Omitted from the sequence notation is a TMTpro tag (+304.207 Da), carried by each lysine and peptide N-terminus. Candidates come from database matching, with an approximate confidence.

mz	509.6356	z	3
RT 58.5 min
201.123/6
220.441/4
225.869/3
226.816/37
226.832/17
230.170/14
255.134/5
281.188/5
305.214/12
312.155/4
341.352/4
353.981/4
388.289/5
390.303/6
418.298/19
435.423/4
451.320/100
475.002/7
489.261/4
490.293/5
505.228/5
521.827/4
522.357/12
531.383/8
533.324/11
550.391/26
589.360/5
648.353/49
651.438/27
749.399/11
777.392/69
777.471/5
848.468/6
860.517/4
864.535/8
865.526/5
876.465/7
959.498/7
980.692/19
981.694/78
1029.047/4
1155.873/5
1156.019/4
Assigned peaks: 451.32 = y1 | 550.39 = y2 | 651.44 = y3 | 418.30 = b1 | 533.32 = b2 | 648.35 = b3 | 777.39 = b4 | 876.47 = b5 | 959.50 = b6-H2O | 390.30 = a1 | 749.40 = a4 | 848.47 = a5 | 201.12 = int VT | 305.21 = tag ion
Assignment: IDDEVTVK (confidence 99%)
Chemical formula: C55[13C]14H117N11[15N]4O22; Theoretical neutral mass: 1525.8849 Da; Intensity explained: 55%; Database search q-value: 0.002

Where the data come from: Protease for the digest: trypsin. Data acquired on Orbitrap Fusion Lumos.